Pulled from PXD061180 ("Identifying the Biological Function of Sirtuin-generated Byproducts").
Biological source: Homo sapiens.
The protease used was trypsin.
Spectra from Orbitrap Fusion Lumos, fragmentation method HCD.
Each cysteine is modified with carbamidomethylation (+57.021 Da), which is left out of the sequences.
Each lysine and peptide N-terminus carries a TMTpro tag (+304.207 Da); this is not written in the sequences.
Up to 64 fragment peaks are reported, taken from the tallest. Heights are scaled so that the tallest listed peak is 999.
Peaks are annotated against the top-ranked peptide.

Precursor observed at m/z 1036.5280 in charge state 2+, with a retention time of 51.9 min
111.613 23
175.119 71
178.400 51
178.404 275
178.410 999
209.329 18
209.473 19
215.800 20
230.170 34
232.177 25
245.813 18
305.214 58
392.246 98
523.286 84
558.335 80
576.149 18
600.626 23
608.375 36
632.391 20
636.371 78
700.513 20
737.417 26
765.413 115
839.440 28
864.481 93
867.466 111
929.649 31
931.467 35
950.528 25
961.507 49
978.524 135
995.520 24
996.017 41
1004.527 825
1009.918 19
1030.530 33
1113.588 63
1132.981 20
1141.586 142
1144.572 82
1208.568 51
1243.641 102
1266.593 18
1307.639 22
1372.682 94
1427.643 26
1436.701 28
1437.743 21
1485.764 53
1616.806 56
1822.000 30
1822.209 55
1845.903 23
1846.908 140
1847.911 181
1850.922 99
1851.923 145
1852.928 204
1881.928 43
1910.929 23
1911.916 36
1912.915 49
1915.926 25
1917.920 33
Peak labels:
p-CH4SO²⁺	1004.527
b7	1141.586
b6	978.524
b4	765.413
y8-CH4SO	867.466
y11-CH4SO	1243.641
b1	392.246
y12-CH4SO	1372.682
b5	864.481
b2	523.286
y10-CH4SO	1144.572
y5	558.335
b3	636.371
y1	175.119
a7	1113.588
cleaved tag	305.214
y14-CH4SO	1616.806
y13-CH4SO	1485.764
y10	1208.568
a3	608.375
y8	931.467
y9-CH4SO	1030.530
a4	737.417
a6	950.528
y11	1307.639
Peptide candidates:
1. SMLEVNYPM[+15.9949]ENGIVR: almost certain, 99%
Mods: oxidation on M9
Formula: C83[13C]7H147N21[15N]2O28S2
Monoisotopic mass: 2071.0403 Da
Mass error: +0.6 ppm
Explained intensity: 47%
Source protein: Actin-related protein 2 (ACTR2, P61160)
Location: 66-80
Protein's organism: Homo sapiens
Precursor neutral mass: 2071.041 Da
Residues the ladder does not order: P8-E10, N11-V14